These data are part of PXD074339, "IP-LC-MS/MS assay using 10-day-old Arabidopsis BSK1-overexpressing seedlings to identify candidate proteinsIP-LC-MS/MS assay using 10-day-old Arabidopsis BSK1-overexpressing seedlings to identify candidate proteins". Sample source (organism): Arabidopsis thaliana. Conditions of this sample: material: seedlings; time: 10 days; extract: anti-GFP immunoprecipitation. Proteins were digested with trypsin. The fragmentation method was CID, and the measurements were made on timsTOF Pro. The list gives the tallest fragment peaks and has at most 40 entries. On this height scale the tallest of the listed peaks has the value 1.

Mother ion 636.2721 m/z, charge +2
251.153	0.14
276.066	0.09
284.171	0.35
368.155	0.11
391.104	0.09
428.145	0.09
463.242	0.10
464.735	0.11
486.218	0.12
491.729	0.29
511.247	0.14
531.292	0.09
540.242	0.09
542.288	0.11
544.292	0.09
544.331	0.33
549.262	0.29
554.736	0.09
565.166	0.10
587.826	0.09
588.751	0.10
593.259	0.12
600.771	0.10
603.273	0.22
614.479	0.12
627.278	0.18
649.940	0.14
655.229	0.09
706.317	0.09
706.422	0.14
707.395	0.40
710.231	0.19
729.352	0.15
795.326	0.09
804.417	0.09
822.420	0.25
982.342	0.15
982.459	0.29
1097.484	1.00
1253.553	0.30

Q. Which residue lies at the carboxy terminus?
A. Lysine (K)

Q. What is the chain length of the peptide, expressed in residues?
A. Length: 10 residues.

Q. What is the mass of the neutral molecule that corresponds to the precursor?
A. Multiplying (m/z − 1.00728) by 2 gives a neutral mass of 1270.530 Da.

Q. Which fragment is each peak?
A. [(251.15, "internal-LH"), (276.07, "internal-DC(+57.02)"), (284.17, "y2"), (491.73, "y7^2"), (540.24, "y8-18^2"), (544.33, "y4"), (565.17, "b5"), (627.28, "prec-18^2"), (707.40, "y5"), (804.42, "y6-18"), (822.42, "y6"), (982.46, "y7"), (1097.48, "y8")]

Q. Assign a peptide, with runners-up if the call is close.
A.
- SSDC(+57.02)DYFLHK 0.99

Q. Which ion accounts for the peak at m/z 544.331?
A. The ion at m/z 544.331 is y4, corresponding to the last 4 residues (FLHK), charge 1+.